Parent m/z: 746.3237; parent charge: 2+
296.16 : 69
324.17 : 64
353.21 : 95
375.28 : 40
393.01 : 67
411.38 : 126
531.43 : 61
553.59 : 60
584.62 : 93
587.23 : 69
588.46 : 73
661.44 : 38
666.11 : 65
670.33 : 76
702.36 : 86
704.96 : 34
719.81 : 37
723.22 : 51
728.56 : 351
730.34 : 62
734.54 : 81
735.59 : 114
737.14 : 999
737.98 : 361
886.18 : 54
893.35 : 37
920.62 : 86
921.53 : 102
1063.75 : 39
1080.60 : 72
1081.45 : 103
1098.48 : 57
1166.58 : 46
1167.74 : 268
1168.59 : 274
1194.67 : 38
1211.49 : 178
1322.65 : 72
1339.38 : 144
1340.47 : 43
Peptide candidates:
1. C[Carbamidomethyl]YSC[Carbamidomethyl]GEFGHIQK[Label:13C(6)]	0.99
Elemental formula: C57[13C]6H92N18O20S2 | Calculated monoisotopic mass: 1490.6378 Da | Share of listed intensity explained: 59% | Bond coverage: 9 of 11 | From protein: CCHC-type zinc finger nucleic acid binding protein (Cnbp, P53996) | Residues: 120-131 | Observed mass: 1490.633 Da
Identified fragments: {"531.43": "y4", "588.46": "y5", "735.59": "y6", "921.53": "y8", "1081.45": "y9", "1168.59": "y10", "584.62": "y10++", "324.17": "b2", "411.38": "b3", "1098.48": "b9", "1211.49": "b10", "1339.38": "b11", "670.33": "b11++", "393.01": "b3-H2O", "886.18": "b7-H2O", "1080.60": "b9-H2O", "1322.65": "b11-NH3", "296.16": "a2", "737.14": "precursor-H2O++", "1340.47": "b11 isotope"}

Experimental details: Sample from Mus musculus. The sample: strain: TtT/GF; material: cultured cells; silac mix: vehicle (light) and TGFβ (heavy); fraction: fraction 13. The peptides come from proteins digested with trypsin. Mass spectrometer used: LTQ Orbitrap. Fragment m/z values are accurate only to about 0.5.